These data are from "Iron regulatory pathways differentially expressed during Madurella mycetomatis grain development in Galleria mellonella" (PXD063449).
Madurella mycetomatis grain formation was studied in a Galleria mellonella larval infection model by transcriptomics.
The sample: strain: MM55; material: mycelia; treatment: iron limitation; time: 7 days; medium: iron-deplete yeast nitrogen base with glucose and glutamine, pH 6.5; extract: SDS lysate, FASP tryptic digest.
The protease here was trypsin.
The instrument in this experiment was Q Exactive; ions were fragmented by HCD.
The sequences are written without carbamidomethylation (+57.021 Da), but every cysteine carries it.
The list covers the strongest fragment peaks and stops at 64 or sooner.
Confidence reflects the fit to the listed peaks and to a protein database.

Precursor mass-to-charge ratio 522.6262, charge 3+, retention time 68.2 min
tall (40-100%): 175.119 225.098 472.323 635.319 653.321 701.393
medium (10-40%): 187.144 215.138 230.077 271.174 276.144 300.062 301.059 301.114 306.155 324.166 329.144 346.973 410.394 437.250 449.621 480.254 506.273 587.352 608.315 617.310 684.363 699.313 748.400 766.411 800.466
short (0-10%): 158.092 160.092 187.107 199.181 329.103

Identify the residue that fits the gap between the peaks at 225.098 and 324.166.
Delta = 99.068; match: valine (V) (residue mass 99.068).

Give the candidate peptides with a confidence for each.
HSVISELVNDALLR (99%)

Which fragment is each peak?
158.092 is y1-NH3, 175.119 is y1, 187.107 is int SV, 225.098 is b2, 230.077 is int ND, 271.174 is y2-NH3, 301.114 is int NDA, 306.155 is b3-H2O, 324.166 is b3, 329.144 is int VND, 437.250 is b4, 472.323 is y4, 506.273 is b5-H2O, 587.352 is y5, 635.319 is b6-H2O, 653.321 is b6, 684.363 is y6-NH3, 701.393 is y6, 748.400 is b7-H2O, 766.411 is b7, 800.466 is y7

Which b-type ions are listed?
b2, b3, b4, b6 and b7.